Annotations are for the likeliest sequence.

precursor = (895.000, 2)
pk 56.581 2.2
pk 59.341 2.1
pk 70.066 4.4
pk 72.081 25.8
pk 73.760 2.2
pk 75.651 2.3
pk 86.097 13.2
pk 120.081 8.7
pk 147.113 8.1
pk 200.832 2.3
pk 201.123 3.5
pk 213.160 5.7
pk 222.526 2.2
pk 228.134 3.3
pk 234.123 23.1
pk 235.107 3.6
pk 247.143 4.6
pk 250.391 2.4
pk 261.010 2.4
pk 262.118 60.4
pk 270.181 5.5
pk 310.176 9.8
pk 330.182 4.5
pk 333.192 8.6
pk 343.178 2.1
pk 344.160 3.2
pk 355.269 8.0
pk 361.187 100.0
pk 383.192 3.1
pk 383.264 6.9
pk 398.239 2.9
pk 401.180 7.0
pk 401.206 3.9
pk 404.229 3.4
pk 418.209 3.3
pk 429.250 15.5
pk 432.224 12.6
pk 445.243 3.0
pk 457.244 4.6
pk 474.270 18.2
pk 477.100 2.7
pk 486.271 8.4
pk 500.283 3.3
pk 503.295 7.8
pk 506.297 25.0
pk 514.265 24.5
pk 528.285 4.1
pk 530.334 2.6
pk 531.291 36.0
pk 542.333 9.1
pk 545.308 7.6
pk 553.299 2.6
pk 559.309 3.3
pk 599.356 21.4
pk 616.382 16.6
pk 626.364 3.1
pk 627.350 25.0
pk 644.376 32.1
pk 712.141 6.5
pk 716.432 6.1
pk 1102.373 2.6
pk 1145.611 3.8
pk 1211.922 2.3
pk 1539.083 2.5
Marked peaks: 147.113 (y1) | 310.176 (y2) | 506.297 (y4) | 716.432 (y6) | 1145.611 (y11) | 262.118 (b2) | 361.187 (b3) | 474.270 (b4) | 531.291 (b5) | 644.376 (b6) | 343.178 (b3-H2O) | 344.160 (b3-NH3) | 457.244 (b4-NH3) | 514.265 (b5-NH3) | 626.364 (b6-H2O) | 627.350 (b6-NH3) | 234.123 (a2) | 333.192 (a3) | 503.295 (a5) | 616.382 (a6) | 213.160 (int. VL) | 247.143 (int. FV) | 270.181 (int. VLG) | 383.264 (int. VLGL) | 70.066 (imm P) | 72.081 (imm V) | 86.097 (imm L/I) | 120.081 (imm F)
Shortlist:
- NFVLGLPTGSSPLPVYK - very strong, 99%
Theoretical neutral mass: 1787.9822 Da
Bond coverage: 9 of 16
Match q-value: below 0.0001
Taxon: Cryptococcus neoformans
Residues whose order the peaks leave open: N1-F2, P7-S11, P12-L13, P14-V15

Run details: The specimen is from Cryptococcus neoformans VNI. The study asks how combined iron and copper exposure changes the cytoplasmic proteome of two clinical isolates of Cryptococcus neoformans var. grubii VNI with high and low pathogenicity. Each isolate was grown in minimal medium with or without 50 µM iron plus 500 µM copper, in four biological replicates, and the conditions were compared by label-free quantitative proteomics. Experimental condition: strain: clinical isolate 2807 (VNI); material: cytoplasmic protein extract of yeast cells; medium: minimal medium. The digesting enzyme was trypsin. For these measurements the instrument was Q Exactive HF.